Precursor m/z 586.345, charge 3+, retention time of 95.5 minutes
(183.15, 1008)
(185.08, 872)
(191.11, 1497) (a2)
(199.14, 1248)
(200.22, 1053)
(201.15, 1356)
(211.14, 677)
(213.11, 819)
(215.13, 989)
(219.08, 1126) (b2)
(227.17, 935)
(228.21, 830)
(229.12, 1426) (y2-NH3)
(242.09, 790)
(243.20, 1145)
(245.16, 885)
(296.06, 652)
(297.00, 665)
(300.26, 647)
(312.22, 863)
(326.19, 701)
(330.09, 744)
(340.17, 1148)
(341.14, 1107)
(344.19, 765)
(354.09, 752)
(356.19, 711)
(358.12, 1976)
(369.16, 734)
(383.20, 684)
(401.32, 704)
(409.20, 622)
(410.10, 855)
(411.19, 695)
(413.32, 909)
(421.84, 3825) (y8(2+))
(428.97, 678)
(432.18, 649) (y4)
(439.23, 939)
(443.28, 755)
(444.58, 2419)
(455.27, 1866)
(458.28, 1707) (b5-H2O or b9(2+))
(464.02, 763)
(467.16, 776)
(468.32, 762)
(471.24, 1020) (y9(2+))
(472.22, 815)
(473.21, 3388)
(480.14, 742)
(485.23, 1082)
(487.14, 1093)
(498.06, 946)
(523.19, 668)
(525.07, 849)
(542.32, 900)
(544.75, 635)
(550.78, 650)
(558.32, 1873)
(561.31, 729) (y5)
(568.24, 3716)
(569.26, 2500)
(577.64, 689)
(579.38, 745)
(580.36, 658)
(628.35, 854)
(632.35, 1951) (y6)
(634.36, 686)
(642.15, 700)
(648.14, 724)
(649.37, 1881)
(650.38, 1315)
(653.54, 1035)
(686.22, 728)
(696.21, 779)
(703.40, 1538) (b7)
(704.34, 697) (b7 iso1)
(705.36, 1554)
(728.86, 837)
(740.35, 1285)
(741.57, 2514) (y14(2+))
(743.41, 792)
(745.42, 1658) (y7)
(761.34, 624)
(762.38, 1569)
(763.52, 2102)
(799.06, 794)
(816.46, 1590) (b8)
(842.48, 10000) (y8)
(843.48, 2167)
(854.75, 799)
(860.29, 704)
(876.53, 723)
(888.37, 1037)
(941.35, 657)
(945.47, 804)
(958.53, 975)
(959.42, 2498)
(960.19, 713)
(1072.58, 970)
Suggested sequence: AFGSILNLVPLAESVVK
Est. probability: 99%
Alternative assignments: nothing close
Mods: none; Calculated mass: 1756.0135 Da; Bond coverage: 9 of 16; Stretches of unproven order: A1-F2, S4-N7, S14-K17

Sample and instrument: Sample: Mus musculus. The sample: material: oncogene-expressing (E1A, HRas G12V) mouse embryonic fibroblasts; genotype: Rnf144b knockdown (shRNA); medium: DMEM with 10% FBS. Cleavage enzyme: trypsin. How were the spectra acquired? On Orbitrap Eclipse, using HCD. Fragment tolerance: 0.5 m/z.